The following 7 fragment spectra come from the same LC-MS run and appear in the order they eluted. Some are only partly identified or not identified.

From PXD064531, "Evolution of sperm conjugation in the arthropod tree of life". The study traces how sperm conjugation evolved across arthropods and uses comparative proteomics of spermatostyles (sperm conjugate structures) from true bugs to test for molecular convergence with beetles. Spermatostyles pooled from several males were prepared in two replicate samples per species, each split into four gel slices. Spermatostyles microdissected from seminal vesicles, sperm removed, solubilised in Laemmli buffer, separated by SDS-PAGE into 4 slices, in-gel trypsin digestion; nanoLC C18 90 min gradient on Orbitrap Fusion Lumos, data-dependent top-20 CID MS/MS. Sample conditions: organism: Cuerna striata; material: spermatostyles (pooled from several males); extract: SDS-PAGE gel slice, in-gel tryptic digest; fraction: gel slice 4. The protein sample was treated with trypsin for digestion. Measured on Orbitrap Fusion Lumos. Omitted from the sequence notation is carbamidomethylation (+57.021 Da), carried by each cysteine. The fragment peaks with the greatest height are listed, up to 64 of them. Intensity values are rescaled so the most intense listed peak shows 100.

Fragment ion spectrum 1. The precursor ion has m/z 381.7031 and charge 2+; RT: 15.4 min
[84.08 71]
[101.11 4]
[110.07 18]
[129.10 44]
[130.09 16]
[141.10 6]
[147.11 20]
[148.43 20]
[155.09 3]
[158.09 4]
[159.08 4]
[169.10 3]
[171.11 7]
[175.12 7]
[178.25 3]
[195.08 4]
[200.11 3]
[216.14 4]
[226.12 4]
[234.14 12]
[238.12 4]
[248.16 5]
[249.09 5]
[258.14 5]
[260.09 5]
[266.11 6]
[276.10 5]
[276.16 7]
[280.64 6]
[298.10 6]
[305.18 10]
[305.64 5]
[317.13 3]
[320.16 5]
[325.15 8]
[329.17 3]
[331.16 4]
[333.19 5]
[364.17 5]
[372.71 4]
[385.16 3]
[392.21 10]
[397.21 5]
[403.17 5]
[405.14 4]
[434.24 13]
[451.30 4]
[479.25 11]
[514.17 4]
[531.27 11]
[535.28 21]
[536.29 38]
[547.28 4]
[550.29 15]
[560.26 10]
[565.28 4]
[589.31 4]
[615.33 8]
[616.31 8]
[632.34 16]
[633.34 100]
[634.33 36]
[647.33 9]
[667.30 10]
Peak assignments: 147.11 = y1 +K, 276.16 = y2 +E, 547.28 = y5 +DGV, 216.14 = b2 +KS, 331.16 = b3 +D, 129.10 = y1-H2O, 130.09 = y1-NH3, 258.14 = y2-H2O, 101.11 = a1
Likeliest peptide: KSDGVEK
Estimated probability: 0.30

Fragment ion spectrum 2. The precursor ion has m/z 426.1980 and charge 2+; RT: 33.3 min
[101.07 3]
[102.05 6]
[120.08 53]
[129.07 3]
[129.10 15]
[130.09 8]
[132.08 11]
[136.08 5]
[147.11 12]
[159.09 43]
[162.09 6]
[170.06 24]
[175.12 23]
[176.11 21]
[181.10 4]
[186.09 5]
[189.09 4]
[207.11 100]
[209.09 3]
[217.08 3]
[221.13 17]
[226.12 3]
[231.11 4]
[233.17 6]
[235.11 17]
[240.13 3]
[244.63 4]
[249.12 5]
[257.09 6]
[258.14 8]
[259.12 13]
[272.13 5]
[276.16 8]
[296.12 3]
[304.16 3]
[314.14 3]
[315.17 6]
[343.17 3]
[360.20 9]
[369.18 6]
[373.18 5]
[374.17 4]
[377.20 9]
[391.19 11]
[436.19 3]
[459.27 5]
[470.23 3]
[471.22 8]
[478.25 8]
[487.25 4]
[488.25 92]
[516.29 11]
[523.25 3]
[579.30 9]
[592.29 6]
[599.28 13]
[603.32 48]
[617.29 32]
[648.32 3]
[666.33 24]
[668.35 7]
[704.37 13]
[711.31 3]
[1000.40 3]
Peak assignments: 175.12 = y1 +R, 304.16 = y2 +E, 391.19 = y3 +S, 488.25 = y4 +P, 244.63 = y4 2+, 617.29 = y5 +E, 235.11 = b2 +SF, 374.17 = y3-NH3, 470.23 = y4-H2O, 471.22 = y4-NH3, 599.28 = y5-H2O, 207.11 = a2, 189.09 = int. SE-CO, 217.08 = int. SE, 296.12 = int. EPS-H2O, 314.14 = int. EPS, 102.05 = immonium E, 120.08 = immonium F
Likeliest peptide: SFEPSER
Estimated probability: 0.90
PTMs: none; Calculated mass: 850.3821 Da

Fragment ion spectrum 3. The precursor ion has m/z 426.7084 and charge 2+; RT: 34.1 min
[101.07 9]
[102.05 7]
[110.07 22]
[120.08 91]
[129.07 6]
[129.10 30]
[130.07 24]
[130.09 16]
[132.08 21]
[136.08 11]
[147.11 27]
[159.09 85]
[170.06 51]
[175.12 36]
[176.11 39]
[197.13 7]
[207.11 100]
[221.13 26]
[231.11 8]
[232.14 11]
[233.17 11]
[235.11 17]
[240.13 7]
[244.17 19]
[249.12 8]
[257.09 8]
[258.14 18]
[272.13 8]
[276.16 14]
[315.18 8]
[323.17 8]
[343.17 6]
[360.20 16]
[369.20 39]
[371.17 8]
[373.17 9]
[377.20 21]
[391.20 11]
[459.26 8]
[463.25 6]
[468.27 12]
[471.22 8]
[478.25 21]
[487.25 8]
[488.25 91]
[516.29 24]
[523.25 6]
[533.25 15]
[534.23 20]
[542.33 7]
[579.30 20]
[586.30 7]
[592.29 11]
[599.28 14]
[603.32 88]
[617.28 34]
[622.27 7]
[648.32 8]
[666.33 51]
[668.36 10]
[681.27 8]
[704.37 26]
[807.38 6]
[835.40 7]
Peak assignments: 147.11 = y1 +K, 276.16 = y2 +E, 391.20 = b4, 129.10 = y1-H2O, 130.09 = y1-NH3, 258.14 = y2-H2O, 373.17 = y3-H2O, 102.05 = immonium E, 120.08 = immonium F
Likeliest peptide: FVSGADEK
Estimated probability: 0.35

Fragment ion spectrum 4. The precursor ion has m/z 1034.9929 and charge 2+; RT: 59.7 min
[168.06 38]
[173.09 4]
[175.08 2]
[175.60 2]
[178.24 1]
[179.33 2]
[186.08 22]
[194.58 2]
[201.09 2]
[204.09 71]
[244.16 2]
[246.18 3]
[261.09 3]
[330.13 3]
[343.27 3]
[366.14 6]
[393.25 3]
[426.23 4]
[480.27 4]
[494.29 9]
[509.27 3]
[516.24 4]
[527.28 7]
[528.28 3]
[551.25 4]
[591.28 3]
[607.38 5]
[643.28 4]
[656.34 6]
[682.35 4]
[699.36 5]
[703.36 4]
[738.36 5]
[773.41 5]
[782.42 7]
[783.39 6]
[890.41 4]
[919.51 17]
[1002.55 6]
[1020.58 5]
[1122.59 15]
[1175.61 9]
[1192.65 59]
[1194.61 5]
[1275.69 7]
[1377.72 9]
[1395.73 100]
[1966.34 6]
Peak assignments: -
Likeliest peptide: unknown

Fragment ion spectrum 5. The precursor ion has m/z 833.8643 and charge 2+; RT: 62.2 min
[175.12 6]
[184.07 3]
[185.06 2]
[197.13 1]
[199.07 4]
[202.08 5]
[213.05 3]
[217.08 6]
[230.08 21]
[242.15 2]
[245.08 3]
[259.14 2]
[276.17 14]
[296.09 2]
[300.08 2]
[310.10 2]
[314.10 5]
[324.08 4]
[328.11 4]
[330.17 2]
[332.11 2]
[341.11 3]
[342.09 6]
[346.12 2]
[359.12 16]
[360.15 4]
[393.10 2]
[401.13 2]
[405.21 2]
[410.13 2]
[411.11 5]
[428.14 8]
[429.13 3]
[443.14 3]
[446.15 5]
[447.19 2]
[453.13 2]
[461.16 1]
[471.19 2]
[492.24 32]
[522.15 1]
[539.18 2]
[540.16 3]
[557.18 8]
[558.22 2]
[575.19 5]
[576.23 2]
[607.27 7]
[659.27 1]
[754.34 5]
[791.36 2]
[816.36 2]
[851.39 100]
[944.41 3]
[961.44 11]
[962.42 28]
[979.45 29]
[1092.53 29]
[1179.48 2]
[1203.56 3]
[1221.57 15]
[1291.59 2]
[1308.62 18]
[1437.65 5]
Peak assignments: -
Likeliest peptide: unidentified

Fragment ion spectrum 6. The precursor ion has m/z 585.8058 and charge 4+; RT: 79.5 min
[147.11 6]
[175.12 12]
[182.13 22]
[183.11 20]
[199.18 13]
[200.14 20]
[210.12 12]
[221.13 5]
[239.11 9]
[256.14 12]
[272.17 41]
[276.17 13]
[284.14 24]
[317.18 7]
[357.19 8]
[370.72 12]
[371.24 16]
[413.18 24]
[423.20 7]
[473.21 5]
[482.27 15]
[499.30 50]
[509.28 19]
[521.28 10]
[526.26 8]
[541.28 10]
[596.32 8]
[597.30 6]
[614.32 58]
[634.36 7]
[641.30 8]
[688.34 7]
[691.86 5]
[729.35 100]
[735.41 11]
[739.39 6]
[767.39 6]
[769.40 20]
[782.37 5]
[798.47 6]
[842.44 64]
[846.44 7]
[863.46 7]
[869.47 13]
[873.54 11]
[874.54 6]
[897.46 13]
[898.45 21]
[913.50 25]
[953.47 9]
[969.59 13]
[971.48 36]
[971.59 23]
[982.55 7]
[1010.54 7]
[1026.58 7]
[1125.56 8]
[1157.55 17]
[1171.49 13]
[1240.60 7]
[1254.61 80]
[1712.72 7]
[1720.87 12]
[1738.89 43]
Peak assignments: -
Likeliest peptide: unknown
A peptide near this m/z would explain some peaks: QVFKPWELDDQVPR, 3+, precursor 586.31. Ions: 175.12 = y1, 272.17 = y2, 371.24 = y3, 499.30 = y4, 614.32 = y5, 729.35 = y6, 842.44 = y7, 971.48 = y8, 1157.55 = y9, 1254.61 = y10

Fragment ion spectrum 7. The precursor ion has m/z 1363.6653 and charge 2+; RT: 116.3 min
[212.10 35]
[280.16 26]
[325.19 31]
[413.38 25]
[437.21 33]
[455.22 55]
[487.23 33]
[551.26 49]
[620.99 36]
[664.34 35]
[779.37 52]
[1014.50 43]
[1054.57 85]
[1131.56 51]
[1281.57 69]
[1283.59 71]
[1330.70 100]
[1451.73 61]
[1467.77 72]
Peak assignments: -
Likeliest peptide: no reliable match